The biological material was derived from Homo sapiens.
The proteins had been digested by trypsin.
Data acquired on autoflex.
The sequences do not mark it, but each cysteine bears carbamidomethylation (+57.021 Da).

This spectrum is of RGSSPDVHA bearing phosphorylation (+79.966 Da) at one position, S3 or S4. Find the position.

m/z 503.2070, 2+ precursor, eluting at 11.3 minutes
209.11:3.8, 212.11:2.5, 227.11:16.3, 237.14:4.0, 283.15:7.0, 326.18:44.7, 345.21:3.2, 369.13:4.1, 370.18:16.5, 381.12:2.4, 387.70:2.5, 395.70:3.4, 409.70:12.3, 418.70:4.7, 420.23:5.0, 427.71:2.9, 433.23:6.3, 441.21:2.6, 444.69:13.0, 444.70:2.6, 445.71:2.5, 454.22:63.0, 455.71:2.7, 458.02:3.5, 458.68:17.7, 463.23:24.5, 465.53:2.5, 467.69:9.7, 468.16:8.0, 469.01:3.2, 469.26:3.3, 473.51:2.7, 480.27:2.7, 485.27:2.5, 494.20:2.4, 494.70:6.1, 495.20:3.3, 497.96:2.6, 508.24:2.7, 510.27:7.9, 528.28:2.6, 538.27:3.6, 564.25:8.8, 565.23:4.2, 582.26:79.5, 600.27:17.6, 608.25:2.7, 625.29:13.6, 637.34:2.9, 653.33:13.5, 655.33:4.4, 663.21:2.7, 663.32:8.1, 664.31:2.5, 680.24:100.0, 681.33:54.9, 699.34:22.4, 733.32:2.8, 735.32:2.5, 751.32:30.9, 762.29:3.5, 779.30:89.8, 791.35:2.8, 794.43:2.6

The modified site is S3, giving RGS(+79.97)SPDVHA. S3 accounts for b3+ at 381.12 and y6+ at 625.29, which S4 cannot do.

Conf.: 95%
Peak assignments: 227.11 y2+ +HA; 326.18 y3+ +V; 441.21 y4+ +D; 538.27 y5+ +P; 625.29 y6+ +S; 381.12 b3+ +RGS(+79.97); 468.16 b4+ +S; 680.24 b6+ +PD; 779.30 b7+ +V; 458.68 b8++ +H; 283.15 b3-H3PO4+; 370.18 b4-H3PO4+; 582.26 b6-H3PO4+; 663.21 b6-NH3+; 681.33 b7-H3PO4+; 409.70 b8-H3PO4++; 454.22 parent-H3PO4++; 494.70 parent-NH3++